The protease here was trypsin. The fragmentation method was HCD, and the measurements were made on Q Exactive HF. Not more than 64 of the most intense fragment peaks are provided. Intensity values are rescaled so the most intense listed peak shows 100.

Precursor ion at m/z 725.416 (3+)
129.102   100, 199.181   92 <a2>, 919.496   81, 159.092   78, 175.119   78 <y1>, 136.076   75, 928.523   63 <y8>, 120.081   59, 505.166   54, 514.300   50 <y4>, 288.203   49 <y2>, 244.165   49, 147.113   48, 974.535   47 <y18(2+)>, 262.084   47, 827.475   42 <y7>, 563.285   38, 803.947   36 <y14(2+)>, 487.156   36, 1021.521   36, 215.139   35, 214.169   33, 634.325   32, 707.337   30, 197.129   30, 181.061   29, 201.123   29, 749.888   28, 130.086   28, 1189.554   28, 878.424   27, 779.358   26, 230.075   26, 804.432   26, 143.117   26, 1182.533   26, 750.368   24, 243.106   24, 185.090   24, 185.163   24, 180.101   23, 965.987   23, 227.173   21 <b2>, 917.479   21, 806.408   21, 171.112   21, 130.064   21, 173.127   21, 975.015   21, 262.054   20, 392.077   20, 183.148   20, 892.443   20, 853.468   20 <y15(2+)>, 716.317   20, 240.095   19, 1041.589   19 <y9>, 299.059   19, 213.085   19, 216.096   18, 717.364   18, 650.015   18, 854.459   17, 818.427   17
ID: LINGAVHDLSLITGQKPEIR (highly likely)
Mods: none
Formula: C96H164N28O29
Theoretical neutral mass: 2173.2219 Da
Backbone bonds with an ion: 9 of 19
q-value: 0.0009
Neutral mass: 2173.226 Da